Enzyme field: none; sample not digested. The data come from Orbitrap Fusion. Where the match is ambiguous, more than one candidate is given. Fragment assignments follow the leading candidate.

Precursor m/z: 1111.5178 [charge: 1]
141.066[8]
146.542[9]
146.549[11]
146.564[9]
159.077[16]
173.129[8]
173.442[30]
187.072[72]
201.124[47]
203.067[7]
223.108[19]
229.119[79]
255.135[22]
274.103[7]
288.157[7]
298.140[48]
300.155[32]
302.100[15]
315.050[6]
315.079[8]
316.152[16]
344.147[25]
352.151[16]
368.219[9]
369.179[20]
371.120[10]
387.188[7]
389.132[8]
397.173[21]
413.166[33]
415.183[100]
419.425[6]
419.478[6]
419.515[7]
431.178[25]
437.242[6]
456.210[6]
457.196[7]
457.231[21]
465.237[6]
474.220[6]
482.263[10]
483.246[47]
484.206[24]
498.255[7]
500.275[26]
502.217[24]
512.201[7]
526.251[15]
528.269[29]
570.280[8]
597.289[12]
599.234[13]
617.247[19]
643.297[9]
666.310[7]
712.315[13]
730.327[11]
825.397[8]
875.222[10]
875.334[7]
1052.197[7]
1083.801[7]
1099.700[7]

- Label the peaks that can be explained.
  187.072	b2 +GE
300.155	b3 +I
415.183	b4 +D
528.269	b5 +I
643.297	b6 +D
730.327	b7 +S
712.315	b7-H2O
825.397	b8-H2O
159.077	a2
387.188	a4
500.275	a5
288.157	internal SIS
298.140	internal IDS-H2O
316.152	internal IDS
344.147	internal DID
431.178	internal DIDS
457.231	internal IDID

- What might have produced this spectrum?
    GEIDIDSISY (confidence 99%)

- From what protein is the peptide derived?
  NBAS subunit of NRZ tethering complex (NBAS, A2RRP1), residues 631 to 640.

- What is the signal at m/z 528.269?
  The peak at m/z 528.269 is assigned to b5, which represents the first 5 residues (GEIDI), charge 1+.

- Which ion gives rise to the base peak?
  That's b4 at m/z 415.183, in other words the first 4 residues (GEID), charge 1+.

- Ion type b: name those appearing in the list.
  b2, b3, b4, b5, b6 and b7.